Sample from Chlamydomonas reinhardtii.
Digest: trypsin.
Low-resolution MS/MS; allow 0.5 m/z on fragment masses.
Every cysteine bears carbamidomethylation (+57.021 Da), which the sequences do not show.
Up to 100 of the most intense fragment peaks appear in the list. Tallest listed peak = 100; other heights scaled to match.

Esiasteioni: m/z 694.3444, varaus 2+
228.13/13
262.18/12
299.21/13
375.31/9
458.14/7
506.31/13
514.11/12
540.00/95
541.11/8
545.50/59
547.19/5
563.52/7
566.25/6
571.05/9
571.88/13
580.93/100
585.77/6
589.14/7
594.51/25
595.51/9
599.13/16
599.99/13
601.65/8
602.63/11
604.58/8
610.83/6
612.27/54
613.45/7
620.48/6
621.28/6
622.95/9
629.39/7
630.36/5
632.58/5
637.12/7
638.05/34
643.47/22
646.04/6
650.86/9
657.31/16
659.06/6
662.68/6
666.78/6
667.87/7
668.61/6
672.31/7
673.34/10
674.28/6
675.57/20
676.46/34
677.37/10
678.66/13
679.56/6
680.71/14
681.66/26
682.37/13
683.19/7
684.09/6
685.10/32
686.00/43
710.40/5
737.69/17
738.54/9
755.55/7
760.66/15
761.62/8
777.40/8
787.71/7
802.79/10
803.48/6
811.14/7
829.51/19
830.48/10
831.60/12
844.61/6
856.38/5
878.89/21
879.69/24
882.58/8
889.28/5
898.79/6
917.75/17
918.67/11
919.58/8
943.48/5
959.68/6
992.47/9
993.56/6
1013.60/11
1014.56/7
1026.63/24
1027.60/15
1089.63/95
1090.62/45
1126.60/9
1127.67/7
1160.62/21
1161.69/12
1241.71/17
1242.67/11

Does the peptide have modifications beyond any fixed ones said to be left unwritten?
Modifications to report: none.

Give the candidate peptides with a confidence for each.
LNAPYHWMLDK
Confidence: confident
Other contenders: n/a

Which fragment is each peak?
228.13 = b2 | 262.18 = y2 | 299.21 = b3 | 375.31 = y3 | 506.31 = y4 | 545.50 = y8 2+ | 580.93 = y9 2+ | 638.05 = y10 2+ | 685.10 = precursor-H2O 2+ | 829.51 = y6 | 830.48 = y6 13C | 882.58 = b7 | 992.47 = y7 | 993.56 = y7 13C | 1013.60 = b8 | 1014.56 = b8 13C | 1089.63 = y8 | 1090.62 = y8 13C | 1126.60 = b9 | 1127.67 = b9 13C | 1160.62 = y9 | 1161.69 = y9 13C | 1241.71 = b10 | 1242.67 = b10 13C

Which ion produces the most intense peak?
Ion: y9 2+. m/z: 580.93. Corresponds to the last 9 residues (APYHWMLDK), charge 2+.

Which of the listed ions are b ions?
b2, b3, b7, b8, b9 and b10.

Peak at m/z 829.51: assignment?
The ion at m/z 829.51 is y6, corresponding to the last 6 residues (HWMLDK), charge 1+.